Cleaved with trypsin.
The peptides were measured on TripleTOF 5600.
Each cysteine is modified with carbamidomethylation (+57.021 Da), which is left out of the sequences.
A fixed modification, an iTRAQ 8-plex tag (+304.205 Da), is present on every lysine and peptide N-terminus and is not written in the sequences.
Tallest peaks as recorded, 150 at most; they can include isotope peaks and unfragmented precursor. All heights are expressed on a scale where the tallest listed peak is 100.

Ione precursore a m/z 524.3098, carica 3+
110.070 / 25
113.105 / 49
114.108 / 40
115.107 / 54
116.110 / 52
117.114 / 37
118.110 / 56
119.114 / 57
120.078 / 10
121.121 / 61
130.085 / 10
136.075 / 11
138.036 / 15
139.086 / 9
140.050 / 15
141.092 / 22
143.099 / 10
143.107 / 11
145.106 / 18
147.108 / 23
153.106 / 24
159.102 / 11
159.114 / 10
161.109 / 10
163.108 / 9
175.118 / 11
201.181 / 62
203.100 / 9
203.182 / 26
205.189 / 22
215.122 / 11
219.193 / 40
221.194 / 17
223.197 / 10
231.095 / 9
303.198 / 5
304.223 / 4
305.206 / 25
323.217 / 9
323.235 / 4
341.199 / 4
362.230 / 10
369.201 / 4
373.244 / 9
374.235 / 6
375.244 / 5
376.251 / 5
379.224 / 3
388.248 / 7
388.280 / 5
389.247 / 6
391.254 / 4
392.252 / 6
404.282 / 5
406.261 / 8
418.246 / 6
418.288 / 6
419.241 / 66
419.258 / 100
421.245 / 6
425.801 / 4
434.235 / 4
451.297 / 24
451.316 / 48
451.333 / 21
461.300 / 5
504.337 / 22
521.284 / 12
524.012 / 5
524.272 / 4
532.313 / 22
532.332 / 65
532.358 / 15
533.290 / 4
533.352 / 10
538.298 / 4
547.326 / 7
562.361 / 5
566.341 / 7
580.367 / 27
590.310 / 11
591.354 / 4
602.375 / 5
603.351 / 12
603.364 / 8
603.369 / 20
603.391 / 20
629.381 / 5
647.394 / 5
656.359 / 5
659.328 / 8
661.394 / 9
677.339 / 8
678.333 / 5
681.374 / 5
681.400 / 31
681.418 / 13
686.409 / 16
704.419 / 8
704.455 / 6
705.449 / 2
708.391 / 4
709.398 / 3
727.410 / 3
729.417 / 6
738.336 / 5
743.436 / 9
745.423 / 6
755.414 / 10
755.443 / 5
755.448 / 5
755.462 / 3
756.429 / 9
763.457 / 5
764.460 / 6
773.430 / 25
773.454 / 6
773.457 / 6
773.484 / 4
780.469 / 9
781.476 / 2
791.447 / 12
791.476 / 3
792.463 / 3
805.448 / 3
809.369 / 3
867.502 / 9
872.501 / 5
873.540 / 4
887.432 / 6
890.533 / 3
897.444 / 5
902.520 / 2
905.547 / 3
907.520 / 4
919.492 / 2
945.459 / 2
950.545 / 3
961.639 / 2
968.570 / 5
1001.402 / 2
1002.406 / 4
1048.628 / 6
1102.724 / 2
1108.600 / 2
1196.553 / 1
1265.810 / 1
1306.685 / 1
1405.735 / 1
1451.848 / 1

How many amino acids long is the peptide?
Residue count: 9.

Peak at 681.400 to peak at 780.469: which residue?
With a residue mass of 99.068, valine (V) matches the gap of 99.069.

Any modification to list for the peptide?
No, none.

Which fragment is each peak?
451.32 -> y1 +K, 580.37 -> y2 +E, 681.40 -> y3 +T, 341.20 -> y3(2+), 780.47 -> y4 +V, 867.50 -> y5 +S, 968.57 -> y6 +T, 419.26 -> b1 +N, 532.33 -> b2 +I, 603.37 -> b3 +A, 704.42 -> b4 +T, 791.45 -> b5 +S, 890.53 -> b6 +V, 763.46 -> y4-NH3, 950.55 -> y6-H2O, 686.41 -> b4-H2O, 773.45 -> b5-H2O, 872.50 -> b6-H2O, 391.25 -> a1, 504.34 -> a2, 113.11 -> tag reporter, 114.11 -> tag reporter, 115.11 -> tag reporter, 116.11 -> tag reporter, 117.11 -> tag reporter, 118.11 -> tag reporter, 119.11 -> tag reporter, 121.12 -> tag reporter, 781.48 -> y4 isotope

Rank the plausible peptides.
NIATSVTEK [99%]

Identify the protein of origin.
Pentacotripeptide-repeat region of PRORP domain-containing protein (Ahy_B09g100236, A0A444XX80), residues 499 to 507; the same sequence is also encoded elsewhere (other genes: 2).

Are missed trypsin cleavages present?
None present.

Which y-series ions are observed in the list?
y1, y2, y3, y4, y5 and y6.